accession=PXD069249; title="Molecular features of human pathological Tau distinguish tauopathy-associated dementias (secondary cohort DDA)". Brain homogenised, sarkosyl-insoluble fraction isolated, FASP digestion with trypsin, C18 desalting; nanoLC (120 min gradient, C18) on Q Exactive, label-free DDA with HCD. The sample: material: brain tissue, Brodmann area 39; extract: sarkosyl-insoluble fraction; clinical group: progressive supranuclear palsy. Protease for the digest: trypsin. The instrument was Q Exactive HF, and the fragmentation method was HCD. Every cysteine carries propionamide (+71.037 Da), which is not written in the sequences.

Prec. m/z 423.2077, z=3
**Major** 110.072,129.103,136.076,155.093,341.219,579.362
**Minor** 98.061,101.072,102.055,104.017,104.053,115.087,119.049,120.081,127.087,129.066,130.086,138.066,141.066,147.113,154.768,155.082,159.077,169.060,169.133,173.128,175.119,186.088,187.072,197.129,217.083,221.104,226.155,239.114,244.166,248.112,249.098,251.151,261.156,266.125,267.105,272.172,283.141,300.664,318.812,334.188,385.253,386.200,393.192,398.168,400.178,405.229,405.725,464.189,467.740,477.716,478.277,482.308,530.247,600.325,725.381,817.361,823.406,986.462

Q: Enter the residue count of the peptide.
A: Peptide length = 11 residues.

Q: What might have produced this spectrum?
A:
* PGQDTYQHPPK, 0.99

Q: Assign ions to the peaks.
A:
101.07	imm Q
110.07	imm H
127.09	a2
129.10	y1-H2O
130.09	y1-NH3
136.08	imm Y
147.11	y1
155.08	b2
226.16	y2-H2O
244.17	y2
283.14	b3
341.22	y3
398.17	b4
478.28	y4

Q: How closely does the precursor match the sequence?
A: The expected m/z is 423.2070, making the error +1.6 ppm.